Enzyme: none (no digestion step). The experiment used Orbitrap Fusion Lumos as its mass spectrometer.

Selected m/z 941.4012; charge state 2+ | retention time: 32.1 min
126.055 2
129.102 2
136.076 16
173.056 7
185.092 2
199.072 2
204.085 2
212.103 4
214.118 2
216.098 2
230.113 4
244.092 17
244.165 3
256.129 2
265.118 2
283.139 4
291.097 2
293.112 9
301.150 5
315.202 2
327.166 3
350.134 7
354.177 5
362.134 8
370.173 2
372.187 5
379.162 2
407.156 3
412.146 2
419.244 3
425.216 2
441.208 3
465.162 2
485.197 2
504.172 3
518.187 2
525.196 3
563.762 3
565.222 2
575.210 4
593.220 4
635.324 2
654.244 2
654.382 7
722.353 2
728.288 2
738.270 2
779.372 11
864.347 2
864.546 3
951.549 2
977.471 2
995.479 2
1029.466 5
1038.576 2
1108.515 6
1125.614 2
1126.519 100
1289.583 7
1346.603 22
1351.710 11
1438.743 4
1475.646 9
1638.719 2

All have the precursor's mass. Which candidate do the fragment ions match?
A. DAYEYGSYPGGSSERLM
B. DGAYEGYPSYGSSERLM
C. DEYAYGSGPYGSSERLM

DGAYEGYPSYGSSERLM, listed as B.

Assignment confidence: 0.99
Fragment annotation: Imm-Y (136.076), b2 (173.056), int. PS (185.092), a3 (216.098), b3 (244.092), int. YE-CO (265.118), int. YE (293.112), int. YEG (350.134), a4 (379.162), b4 (407.156), y3 (419.244), b5-H2O (518.187), y10²⁺ (563.762), a6 (565.222), b6-H2O (575.210), b6 (593.220), y5 (635.324), y6 (722.353), b7-H2O (738.270), y7 (779.372), y9 (1029.466), y10-H2O (1108.515), y10 (1126.519), y11 (1289.583), y12 (1346.603), y13 (1475.646), y14 (1638.719)